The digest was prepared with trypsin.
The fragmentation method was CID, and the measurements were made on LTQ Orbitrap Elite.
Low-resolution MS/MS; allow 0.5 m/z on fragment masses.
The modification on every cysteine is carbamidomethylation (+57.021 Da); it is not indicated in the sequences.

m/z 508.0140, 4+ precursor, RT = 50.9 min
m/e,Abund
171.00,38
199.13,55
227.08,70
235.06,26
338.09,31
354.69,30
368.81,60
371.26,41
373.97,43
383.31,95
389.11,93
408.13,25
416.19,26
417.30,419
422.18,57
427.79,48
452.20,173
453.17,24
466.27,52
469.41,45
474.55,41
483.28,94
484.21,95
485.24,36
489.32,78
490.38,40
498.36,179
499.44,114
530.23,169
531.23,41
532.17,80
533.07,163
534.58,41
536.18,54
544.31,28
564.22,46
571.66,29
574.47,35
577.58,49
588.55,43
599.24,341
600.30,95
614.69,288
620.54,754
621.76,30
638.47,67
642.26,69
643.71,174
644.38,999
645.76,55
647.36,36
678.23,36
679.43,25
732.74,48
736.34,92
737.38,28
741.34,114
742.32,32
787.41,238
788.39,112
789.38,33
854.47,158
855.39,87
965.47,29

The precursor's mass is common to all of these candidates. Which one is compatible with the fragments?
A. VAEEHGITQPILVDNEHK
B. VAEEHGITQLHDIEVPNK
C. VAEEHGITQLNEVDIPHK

Which one? A, VAEEHGITQPILVDNEHK. Number of matched b and y ions: 22 for A, 14 for B and 14 for C.

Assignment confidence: confident, 99%
Ions assigned: b2 (171.00); b9++ (483.28); y8++ (484.21); y9++ (533.07); y16+++ (620.54); y5 (642.26); y17+++ (644.38); y11++ (647.36); b7 (736.34); b7 13C (737.38); y6 (741.34); y6 13C (742.32); y7 (854.47); y7 13C (855.39)